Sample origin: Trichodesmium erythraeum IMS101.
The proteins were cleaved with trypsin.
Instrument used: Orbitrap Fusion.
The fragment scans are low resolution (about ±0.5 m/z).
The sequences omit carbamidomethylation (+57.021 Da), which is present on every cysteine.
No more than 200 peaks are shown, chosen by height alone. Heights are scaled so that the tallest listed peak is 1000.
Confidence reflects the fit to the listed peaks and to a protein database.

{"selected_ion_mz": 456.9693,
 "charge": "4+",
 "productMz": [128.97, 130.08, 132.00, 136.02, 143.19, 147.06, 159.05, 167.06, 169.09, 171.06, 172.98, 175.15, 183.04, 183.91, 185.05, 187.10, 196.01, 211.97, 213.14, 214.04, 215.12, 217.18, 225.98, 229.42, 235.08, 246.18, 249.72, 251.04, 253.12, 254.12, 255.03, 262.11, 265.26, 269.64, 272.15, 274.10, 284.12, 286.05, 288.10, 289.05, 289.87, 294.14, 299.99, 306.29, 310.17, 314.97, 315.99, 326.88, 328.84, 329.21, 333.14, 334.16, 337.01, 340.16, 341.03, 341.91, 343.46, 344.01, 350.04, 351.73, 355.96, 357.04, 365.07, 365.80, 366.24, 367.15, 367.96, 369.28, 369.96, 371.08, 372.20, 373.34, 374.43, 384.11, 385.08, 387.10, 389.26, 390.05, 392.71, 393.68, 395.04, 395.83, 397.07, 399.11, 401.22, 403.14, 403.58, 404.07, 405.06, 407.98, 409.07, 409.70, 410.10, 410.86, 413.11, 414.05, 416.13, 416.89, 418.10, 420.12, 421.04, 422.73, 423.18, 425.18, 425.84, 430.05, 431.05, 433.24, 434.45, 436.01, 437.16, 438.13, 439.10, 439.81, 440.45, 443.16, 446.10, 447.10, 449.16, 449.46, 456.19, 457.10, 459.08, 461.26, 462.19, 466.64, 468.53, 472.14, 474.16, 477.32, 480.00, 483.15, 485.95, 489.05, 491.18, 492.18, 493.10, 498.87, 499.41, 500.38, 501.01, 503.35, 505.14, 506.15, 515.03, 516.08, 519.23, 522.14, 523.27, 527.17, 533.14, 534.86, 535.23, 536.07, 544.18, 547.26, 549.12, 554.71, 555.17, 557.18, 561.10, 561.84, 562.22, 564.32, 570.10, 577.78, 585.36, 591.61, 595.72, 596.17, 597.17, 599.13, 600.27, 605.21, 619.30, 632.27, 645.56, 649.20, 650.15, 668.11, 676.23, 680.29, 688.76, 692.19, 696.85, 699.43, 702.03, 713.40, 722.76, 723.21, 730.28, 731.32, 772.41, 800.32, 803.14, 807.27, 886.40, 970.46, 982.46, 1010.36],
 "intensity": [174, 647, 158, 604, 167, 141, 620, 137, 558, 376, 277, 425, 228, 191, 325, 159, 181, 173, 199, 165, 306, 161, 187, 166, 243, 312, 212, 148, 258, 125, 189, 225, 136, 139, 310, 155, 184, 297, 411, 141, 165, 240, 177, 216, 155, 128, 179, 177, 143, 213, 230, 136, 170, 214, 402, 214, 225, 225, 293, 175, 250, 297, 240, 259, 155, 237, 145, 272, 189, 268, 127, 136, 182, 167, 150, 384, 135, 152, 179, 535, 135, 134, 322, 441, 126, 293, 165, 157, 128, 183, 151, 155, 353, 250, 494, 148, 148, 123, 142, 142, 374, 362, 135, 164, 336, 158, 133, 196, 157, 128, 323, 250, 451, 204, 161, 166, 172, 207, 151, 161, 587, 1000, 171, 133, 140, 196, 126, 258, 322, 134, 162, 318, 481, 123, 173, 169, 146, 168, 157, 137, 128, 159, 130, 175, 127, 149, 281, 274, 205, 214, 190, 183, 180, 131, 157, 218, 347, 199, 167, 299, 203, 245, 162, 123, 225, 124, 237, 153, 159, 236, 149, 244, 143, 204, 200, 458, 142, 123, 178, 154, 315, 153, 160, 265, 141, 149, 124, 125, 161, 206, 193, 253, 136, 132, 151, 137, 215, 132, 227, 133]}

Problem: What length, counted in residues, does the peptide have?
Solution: 15 residues.

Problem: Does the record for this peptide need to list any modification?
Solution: None.

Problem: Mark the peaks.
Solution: immonium W (159.05), b11 2+ (632.27), a3 (288.10), y9 2+ (557.18), b5 (599.13), y2 (294.14), y8 (982.46), b3 (315.99), y1 (147.06), y5 (649.20)

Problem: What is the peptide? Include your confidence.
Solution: AEDWPIMPVHSMHFK
Match confidence: fairly high